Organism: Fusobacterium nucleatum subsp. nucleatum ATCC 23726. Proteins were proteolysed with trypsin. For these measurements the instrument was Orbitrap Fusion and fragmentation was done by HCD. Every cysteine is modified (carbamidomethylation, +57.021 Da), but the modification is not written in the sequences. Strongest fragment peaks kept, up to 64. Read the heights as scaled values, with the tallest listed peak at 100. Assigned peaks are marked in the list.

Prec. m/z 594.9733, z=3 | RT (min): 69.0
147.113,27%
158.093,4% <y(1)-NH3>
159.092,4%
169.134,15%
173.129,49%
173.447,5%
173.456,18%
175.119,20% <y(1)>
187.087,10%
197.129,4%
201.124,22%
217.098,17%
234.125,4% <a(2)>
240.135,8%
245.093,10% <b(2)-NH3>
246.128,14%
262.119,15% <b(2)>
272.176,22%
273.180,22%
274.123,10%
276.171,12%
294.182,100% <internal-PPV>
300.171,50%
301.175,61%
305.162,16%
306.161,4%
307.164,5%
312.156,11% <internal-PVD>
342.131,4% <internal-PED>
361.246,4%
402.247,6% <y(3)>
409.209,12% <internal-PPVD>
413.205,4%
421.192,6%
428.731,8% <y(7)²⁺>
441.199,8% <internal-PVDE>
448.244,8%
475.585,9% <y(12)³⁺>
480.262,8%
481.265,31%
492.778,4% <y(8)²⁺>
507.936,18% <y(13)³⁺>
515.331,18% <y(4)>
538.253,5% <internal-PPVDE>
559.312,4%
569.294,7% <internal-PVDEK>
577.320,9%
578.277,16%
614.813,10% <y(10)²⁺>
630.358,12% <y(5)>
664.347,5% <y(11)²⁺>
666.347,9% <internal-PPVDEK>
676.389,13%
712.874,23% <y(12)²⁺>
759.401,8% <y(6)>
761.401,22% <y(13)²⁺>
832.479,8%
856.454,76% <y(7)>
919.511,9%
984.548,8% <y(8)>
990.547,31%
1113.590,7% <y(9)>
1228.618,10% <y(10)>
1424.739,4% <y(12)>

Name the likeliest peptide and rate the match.
FNPPVDEKPEDLVQR (almost certain)
Another precursor seems to contribute: TVASGVVSEITK, charge 2, m/z 595.83; its peaks: y(1) at 147.113; b(2) at 201.124; y(3) at 361.246; y(5) at 577.320; y(6) at 676.389; y(8) at 832.479; y(9) at 919.511; y(10) at 990.547